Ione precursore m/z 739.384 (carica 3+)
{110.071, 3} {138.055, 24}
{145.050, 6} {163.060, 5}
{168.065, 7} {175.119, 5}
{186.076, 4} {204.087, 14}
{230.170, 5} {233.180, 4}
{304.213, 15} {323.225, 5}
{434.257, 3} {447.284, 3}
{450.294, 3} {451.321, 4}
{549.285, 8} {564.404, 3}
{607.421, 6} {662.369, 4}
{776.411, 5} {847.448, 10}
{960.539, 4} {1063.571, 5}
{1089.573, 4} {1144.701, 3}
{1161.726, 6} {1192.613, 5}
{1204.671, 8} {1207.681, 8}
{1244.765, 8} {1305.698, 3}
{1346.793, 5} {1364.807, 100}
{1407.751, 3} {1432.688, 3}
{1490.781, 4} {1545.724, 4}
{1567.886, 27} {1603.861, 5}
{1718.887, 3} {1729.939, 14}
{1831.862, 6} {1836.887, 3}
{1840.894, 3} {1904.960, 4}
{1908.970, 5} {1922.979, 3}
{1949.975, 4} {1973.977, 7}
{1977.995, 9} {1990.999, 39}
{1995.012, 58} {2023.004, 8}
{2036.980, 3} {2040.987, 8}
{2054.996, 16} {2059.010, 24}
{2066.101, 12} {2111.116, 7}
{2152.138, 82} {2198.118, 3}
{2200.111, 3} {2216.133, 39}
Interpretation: [TMTpro]-EDINAIEM[Oxidation]EEDK[TMTpro]R, probability 90%
Explained peaks:
{110.071, 3}[n/a] {138.055, 24}[n/a]
{145.050, 6}[n/a] {163.060, 5}[n/a]
{168.065, 7}[n/a] {175.119, 5}[y1]
{186.076, 4}[n/a] {204.087, 14}[n/a]
{230.170, 5}[n/a] {233.180, 4}[n/a]
{304.213, 15}[y2²⁺] {323.225, 5}[n/a]
{434.257, 3}[b1] {447.284, 3}[n/a]
{450.294, 3}[n/a] {451.321, 4}[n/a]
{549.285, 8}[b2] {564.404, 3}[n/a]
{607.421, 6}[y2] {662.369, 4}[b3]
{776.411, 5}[b4] {847.448, 10}[b5]
{960.539, 4}[b6] {1063.571, 5}[y6-CH4SO]
{1089.573, 4}[b7] {1144.701, 3}[n/a]
{1161.726, 6}[n/a] {1192.613, 5}[y7-CH4SO]
{1204.671, 8}[n/a] {1207.681, 8}[n/a]
{1244.765, 8}[n/a] {1305.698, 3}[y8-CH4SO]
{1346.793, 5}[n/a] {1364.807, 100}[n/a]
{1407.751, 3}[n/a] {1432.688, 3}[n/a]
{1490.781, 4}[y10-CH4SO] {1545.724, 4}[b11-CH4SO]
{1567.886, 27}[n/a] {1603.861, 5}[y11-CH4SO]
{1718.887, 3}[y12-CH4SO] {1729.939, 14}[n/a]
{1831.862, 6}[n/a] {1836.887, 3}[n/a]
{1840.894, 3}[n/a] {1904.960, 4}[n/a]
{1908.970, 5}[n/a] {1922.979, 3}[n/a]
{1949.975, 4}[n/a] {1973.977, 7}[n/a]
{1977.995, 9}[n/a] {1990.999, 39}[n/a]
{1995.012, 58}[n/a] {2023.004, 8}[n/a]
{2036.980, 3}[n/a] {2040.987, 8}[n/a]
{2054.996, 16}[n/a] {2059.010, 24}[n/a]
{2066.101, 12}[n/a] {2111.116, 7}[n/a]
{2152.138, 82}[n/a] {2198.118, 3}[n/a]
{2200.111, 3}[n/a] {2216.133, 39}[parent]

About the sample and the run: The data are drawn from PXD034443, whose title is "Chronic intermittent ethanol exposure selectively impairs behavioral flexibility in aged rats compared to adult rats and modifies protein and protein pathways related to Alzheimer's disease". Taxon: Rattus norvegicus. Recorded for this sample: material: hippocampus; time: aged (70 weeks old at start); tmt mix: ethanol gavage and water gavage rats; fraction: 6. Proteins were proteolysed with trypsin. Run on Q Exactive HF.